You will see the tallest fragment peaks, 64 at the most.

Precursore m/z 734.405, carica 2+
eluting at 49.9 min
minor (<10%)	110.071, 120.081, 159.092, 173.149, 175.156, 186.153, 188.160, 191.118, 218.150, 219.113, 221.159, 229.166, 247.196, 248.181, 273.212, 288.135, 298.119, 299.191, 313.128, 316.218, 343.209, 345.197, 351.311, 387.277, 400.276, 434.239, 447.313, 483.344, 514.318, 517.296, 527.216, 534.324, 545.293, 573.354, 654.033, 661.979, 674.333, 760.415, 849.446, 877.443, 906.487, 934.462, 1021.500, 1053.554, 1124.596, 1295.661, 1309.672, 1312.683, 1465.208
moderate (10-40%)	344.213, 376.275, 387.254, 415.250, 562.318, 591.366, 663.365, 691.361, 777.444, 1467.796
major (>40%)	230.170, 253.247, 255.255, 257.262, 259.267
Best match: (tmt)-NAFEWGSAK(tmt) [99%]
Monoisotopic mass: 1466.7924 Da | Explained intensity: 45% | Organism: Pisum sativum | Residues whose order the peaks leave open: none
What each peak is:
  376.275 y1 +K(tmt)
  447.313 y2 +A
  591.366 y4 +GS
  777.444 y5 +W
  906.487 y6 +E
  1053.554 y7 +F
  1124.596 y8 +A
  344.213 b1 +(tmt)-N
  415.250 b2 +A
  562.318 b3 +F
  691.361 b4 +E
  877.443 b5 +W
  934.462 b6 +G
  1021.500 b7 +S
  573.354 y4-H2O
  760.415 y5-NH3
  545.293 b3-NH3
  674.333 b4-NH3
  316.218 a1
  387.254 a2
  534.324 a3
  663.365 a4
  849.446 a5
  1467.796 parent
  120.081 imm F
  159.092 imm W
  230.170 cleaved tag

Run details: The sample comes from Lathyrus oleraceus subsp. oleraceus. Conditions of this sample: material: seed protein isolate. Digestion was done with trypsin. Instrument of acquisition: Q Exactive.